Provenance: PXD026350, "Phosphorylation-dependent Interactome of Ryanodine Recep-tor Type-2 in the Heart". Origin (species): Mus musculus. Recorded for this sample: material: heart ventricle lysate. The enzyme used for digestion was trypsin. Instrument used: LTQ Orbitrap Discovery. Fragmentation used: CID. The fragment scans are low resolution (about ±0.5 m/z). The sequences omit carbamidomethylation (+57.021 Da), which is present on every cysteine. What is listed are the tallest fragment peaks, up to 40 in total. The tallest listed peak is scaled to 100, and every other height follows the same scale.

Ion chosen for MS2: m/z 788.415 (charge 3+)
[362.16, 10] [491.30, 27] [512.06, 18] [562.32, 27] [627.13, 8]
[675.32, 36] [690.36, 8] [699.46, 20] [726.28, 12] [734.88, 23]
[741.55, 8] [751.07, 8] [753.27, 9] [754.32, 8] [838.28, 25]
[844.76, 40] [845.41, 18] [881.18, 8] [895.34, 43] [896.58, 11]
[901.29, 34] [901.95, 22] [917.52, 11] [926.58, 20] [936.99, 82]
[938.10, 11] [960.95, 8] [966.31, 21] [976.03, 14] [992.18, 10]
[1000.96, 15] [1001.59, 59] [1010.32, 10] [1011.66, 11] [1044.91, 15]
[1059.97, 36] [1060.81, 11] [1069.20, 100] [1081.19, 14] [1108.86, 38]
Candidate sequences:
#1 IIDAVKAGLEQGSDAGYLAESQK (prob. 99%)
PTMs: none
Explained intensity: 79%
Bonds covered: 16 of 22
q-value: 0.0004
Protein match: Trifunctional enzyme subunit alpha, mitochondrial (Hadha, Q8BMS1)
Protein's organism: Mus musculus
Measured neutral mass: 2362.223 Da
Annotated peaks: 362.16 [y3], 491.30 [y4], 512.06 [b5], 562.32 [y5], 675.32 [y6], 690.36 [b14-H2O++], 699.46 [b14++], 734.88 [b15++], 741.55 [y14++], 838.28 [y7], 844.76 [b17++], 881.18 [b9], 895.34 [y8], 901.29 [b18++], 917.52 [y18-H2O++], 926.58 [y18++], 936.99 [b19++], 966.31 [y9], 976.03 [y19++], 1001.59 [b20++], 1010.32 [b10], 1011.66 [y20++], 1044.91 [b21++], 1069.20 [y21++], 1081.19 [y10], 1108.86 [b22++]